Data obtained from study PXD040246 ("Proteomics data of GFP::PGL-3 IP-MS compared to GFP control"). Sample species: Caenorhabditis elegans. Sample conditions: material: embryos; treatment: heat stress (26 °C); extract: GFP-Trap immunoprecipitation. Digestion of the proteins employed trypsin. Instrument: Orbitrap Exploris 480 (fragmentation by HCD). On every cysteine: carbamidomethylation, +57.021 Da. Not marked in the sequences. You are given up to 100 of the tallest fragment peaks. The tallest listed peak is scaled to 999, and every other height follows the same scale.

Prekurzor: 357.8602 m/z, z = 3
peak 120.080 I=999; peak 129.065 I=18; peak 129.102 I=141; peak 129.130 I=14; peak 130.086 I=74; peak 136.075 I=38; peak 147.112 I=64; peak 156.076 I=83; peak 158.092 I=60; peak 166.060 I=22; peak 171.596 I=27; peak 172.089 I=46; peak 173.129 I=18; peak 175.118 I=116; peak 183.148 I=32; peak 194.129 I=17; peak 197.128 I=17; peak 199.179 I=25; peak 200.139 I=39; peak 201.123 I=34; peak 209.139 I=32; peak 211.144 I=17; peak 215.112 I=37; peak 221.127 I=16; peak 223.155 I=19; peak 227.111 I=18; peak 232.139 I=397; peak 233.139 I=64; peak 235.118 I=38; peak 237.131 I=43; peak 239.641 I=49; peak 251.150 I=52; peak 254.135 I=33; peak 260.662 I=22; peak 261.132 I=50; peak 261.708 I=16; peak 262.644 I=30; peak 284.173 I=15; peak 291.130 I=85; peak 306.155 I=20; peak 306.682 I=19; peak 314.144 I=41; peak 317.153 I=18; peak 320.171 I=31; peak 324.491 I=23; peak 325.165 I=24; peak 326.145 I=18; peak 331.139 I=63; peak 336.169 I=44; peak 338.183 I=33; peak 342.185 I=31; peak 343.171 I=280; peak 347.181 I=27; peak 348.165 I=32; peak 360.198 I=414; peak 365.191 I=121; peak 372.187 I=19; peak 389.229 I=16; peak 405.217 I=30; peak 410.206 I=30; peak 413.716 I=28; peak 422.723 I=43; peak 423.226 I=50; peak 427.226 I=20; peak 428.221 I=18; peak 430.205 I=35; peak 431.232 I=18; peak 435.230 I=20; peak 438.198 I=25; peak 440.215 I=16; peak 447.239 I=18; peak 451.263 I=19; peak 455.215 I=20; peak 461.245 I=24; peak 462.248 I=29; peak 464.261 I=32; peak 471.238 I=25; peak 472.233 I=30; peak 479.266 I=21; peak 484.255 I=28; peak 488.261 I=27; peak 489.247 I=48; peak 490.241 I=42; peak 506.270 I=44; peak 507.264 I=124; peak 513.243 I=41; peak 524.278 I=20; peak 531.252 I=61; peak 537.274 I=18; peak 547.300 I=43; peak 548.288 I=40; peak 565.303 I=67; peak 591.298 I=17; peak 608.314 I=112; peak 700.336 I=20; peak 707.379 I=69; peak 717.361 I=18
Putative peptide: NLHVTFQGR, 99%
PTMs: none
Protein: WD_REPEATS_REGION domain-containing protein (CELE_Y39G10AR.9, Q95XR3)
Location: 104-112
Organism: Caenorhabditis elegans
Residues the ladder does not order: none
Fragment matches: 120.080 = imm. F; 360.198 = y_3; 232.139 = y_2; 343.171 = y_3-NH3; 507.264 = y_4; 365.191 = b_3; 175.118 = y_1; 608.314 = y_5; 707.379 = y_6; 565.303 = b_5; 158.092 = y_1-NH3; 251.150 = internal LH; 172.089 = y_3-NH3++; 237.131 = internal HV; 547.300 = b_5-H2O; 422.723 = y_7++; 490.241 = y_4-NH3; 200.139 = a_2; 215.112 = y_2-NH3; 201.123 = internal VT; 254.135 = y_4++; 338.183 = internal HVT; 348.165 = b_3-NH3; 209.139 = internal HV-CO; 464.261 = b_4; 320.171 = internal HVT-H2O; 342.185 = y_3-H2O; 413.716 = y_7-H2O++; 347.181 = b_3-H2O; 479.266 = y_8++; 223.155 = internal LH-CO; 451.263 = internal LHVT; 173.129 = internal VT-CO